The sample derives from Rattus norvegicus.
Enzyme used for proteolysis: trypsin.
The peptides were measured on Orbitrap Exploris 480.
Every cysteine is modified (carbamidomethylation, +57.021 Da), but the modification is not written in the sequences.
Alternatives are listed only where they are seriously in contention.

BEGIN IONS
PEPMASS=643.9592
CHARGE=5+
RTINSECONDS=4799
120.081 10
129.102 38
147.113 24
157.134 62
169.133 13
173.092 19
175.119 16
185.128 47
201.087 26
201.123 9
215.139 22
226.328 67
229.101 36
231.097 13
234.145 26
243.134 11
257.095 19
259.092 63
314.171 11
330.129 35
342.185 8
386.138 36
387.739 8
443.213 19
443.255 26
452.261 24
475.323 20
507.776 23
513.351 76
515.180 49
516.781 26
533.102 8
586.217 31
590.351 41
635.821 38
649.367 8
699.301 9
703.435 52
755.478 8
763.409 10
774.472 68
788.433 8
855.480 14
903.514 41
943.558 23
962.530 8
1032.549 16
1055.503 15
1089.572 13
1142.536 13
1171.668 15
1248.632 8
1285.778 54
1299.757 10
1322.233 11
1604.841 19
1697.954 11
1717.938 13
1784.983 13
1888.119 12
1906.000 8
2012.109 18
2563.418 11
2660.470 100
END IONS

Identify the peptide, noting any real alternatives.
1) LAEELPSLTHLNLSGNNLKDISTLEPLKR	firm, 99%

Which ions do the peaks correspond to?
157.134,a2
175.119,y1
185.128,b2
314.171,b3
330.129,AEE internal
443.213,b4
513.351,y4
649.367,PSLTHL internal
755.478,y6
943.558,y8
1171.668,y10
1299.757,y11
1322.233,y24-NH3 2+
1697.954,y15
1784.983,y16
2012.109,y18
2563.418,y23
2660.470,y24

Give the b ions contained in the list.
b2, b3 and b4.

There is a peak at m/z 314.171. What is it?
m/z 314.171 represents b3, namely the first 3 residues (LAE), charge 1+.

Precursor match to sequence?
The calculated m/z is 643.9585, so the error is +1.1 ppm.

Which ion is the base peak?
m/z 2660.470 = y24; the last 24 residues (PSLTHLNLSGNNLKDISTLEPLKR), charge 1+.